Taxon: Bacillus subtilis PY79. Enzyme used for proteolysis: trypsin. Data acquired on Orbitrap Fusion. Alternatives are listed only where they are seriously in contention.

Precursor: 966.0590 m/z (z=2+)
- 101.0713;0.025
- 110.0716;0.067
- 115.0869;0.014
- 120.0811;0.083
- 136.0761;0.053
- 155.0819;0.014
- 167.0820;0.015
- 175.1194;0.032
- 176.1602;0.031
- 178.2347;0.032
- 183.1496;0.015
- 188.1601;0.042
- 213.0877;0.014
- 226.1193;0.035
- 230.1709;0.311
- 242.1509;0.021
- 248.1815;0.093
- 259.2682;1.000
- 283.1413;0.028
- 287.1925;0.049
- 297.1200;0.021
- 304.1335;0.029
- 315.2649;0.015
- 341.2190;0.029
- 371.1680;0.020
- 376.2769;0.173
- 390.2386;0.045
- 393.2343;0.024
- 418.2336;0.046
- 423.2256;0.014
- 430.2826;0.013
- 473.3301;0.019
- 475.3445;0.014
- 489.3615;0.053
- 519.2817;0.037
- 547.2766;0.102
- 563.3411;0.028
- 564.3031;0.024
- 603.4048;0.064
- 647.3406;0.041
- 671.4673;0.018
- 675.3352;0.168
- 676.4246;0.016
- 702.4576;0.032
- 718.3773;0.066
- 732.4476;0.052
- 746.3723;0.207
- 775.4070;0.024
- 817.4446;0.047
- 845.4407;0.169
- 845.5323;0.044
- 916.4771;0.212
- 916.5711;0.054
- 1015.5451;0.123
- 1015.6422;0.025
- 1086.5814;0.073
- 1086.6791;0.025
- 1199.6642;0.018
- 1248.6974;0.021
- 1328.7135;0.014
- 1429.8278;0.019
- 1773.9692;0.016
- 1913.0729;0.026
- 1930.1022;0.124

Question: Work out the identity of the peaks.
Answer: 101.0713 Imm-Q; 230.1709 tag ion; 242.1509 internal-AVA; 287.1925 b1; 341.2190 internal-AVAV; 376.2769 y1; 390.2386 a2; 418.2336 b2; 489.3615 y2; 519.2817 a3; 547.2766 b3; 603.4048 y3; 647.3406 a4; 675.3352 b4; 718.3773 a5; 732.4476 y4; 746.3723 b5; 817.4446 a6; 845.4407 b6; 845.5323 y5; 916.4771 b7; 916.5711 y6; 1015.5451 b8; 1015.6422 y7; 1086.5814 b9; 1086.6791 y8; 1199.6642 b10; 1328.7135 b11

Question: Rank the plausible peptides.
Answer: (tmt)-GMEQAVAVAIENLK(tmt)
How sure: 99%

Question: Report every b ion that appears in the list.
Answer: b1, b2, b3, b4, b5, b6, b7, b8, b9, b10 and b11.

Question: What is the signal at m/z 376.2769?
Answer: The annotation at m/z 376.2769 is y1, which stands for the last residue (K), charge 1+.